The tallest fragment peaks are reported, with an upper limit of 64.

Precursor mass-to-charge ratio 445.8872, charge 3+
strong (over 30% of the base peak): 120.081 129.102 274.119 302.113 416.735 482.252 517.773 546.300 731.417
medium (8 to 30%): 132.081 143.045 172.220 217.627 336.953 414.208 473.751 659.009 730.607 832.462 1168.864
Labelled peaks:
  546.300 y5
  731.417 y7 +GK
  832.462 y8 +T
  416.735 y8^2
  482.252 y9^2 +M
  517.773 y10^2 +A
  302.113 b2 +DW
  274.119 a2
Peptide call: DWAMTGKGKGER
Chance of being right: 90%
Modified residues: none; Precursor mass error: -0.3 ppm; Matched intensity: 62%; Source protein: 3-methyl-2-oxobutanoate dehydrogenase subunit VorB (CPZ25_019420, A0A4P9CEP2); Location: 193-204; Protein's organism: Eubacterium maltosivorans; Measured neutral mass: 1334.640 Da

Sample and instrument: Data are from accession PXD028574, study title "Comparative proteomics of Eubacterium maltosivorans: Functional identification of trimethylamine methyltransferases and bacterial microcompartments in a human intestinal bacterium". Taxon: Eubacterium maltosivorans. Sample details: material: cells; medium: basal medium with 2.5 g/L peptone and 2.5 g/L yeast extract; treatment: carnitine; dose: 20 mM; time: late exponential phase. The proteins underwent trypsin digestion. MS2 spectra: HCD, acquired on Orbitrap Exploris 480.